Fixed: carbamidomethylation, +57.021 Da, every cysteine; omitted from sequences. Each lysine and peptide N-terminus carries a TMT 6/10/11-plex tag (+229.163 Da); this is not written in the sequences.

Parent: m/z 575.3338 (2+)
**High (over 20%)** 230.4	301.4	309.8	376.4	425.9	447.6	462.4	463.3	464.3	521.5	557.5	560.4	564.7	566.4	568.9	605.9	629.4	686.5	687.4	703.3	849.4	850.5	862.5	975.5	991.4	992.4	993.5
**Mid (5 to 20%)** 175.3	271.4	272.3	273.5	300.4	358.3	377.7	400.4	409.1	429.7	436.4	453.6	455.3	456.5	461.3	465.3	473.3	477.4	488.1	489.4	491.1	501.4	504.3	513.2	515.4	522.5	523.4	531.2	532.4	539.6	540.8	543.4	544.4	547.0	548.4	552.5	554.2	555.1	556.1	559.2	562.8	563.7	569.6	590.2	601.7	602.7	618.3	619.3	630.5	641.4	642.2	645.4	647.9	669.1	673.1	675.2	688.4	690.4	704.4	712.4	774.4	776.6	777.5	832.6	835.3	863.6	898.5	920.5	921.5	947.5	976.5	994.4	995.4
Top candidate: AYGPPFLR, probability 98%
Elemental formula: C53[13C]4H85N12[15N]O12
Error: -1.3 ppm
Protein: Matrix remodeling-associated protein 8 (Mxra8, Q9DBV4)
Position in protein: 232-239
Protein's organism: Mus musculus
Measured neutral mass: 1148.653 Da
Order not shown by the fragments: P5-F6
Ions assigned: 566.4 prec-H2O 2+ | 521.5 b(3) | 862.5 b(6) | 975.5 b(7) | 849.4 y(7) | 686.5 y(6) | 629.4 y(5) | 175.3 y(1) | 618.3 b(4) | 863.6 b(6) M+1 | 522.5 b(3) M+1 | 976.5 b(7) M+1 | 436.4 a(2) | 619.3 b(4) M+1 | 630.5 y(5) M+1

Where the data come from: Sample from Mus musculus. The sample: strain: C2C12; material: myoblast cells; treatment: APEX-galectin-1 proximity labeling; extract: streptavidin enrichment of biotinylated proteins. Proteolysis: trypsin. Fragmentation was carried out by CID, with Orbitrap Fusion as the instrument. Fragment tolerance: 0.5 m/z.